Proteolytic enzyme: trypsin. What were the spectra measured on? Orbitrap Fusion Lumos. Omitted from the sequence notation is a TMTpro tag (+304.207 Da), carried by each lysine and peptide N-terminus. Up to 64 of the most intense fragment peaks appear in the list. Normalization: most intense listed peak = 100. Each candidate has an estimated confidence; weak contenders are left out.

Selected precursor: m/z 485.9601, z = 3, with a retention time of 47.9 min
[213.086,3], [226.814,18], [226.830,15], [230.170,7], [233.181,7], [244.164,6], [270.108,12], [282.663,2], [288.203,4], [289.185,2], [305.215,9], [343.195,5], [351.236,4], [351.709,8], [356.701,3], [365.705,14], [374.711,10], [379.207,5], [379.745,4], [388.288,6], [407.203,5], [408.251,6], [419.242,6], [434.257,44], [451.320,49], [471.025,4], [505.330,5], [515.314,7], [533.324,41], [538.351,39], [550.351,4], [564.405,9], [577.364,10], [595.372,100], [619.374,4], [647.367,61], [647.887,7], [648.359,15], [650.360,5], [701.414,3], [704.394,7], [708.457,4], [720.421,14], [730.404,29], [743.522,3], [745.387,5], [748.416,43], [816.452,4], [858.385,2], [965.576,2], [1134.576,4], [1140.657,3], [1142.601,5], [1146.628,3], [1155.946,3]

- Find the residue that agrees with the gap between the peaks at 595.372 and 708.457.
  Observed difference: 113.085. Matching residue: leucine or isoleucine (L/I). Residue mass: 113.084.

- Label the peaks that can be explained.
  y1 +K	451.320
y2 +S	538.351
y3 +G	595.372
y4 +I	708.457
b1 +E	434.257
b2 +V	533.324
b3 +N	647.367
b4 +T	748.416
y3-H2O	577.364
y3-H2O^2+	289.185
b2-H2O	515.314
b4-H2O	730.404
a2	505.330
a3	619.374
a4	720.421
intact tag	305.215

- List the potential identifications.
  EVNTIGSK, very strong, 99%